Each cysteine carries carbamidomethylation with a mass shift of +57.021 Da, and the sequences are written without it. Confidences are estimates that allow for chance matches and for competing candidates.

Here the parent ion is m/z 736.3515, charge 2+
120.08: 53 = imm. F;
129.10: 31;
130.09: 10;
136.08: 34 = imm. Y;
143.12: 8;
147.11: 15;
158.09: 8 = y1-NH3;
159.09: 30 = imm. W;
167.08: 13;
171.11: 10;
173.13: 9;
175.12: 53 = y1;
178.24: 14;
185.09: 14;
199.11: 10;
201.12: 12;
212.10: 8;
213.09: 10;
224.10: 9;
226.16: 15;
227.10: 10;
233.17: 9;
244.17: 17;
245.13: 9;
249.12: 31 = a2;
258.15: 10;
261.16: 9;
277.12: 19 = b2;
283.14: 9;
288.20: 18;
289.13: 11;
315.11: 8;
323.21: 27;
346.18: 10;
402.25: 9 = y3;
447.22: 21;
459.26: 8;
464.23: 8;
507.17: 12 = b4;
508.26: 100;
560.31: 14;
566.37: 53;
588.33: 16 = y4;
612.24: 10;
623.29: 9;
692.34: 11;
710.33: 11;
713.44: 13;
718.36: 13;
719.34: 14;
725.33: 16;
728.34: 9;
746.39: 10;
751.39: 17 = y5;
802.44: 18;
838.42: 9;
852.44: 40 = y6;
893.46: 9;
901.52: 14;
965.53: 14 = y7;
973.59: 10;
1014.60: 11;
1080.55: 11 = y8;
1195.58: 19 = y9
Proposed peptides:
* FEDDITYWLNR (confidence 0.90)
Modifications: none
Elemental formula: C68H94N16O21
Error: +7.1 ppm
Backbone bonds with an ion: 8 of 10
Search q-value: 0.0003
Protein's organism: Homo sapiens
Residues whose order the peaks leave open: F1-E2, L9-N10

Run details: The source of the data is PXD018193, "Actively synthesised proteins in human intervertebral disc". Origin (species): Homo sapiens. Conditions of this sample: material: nucleus pulposus; treatment: ex vivo explant culture with heavy arginine and lysine in hypoxia (1% oxygen); time: 7 days; medium: arginine- and lysine-free alpha-MEM with 10% dialysed FBS, Arg6 and Lys4. The peptides come from proteins digested with trypsin. Instrument: Orbitrap Fusion Lumos; fragmentation: HCD.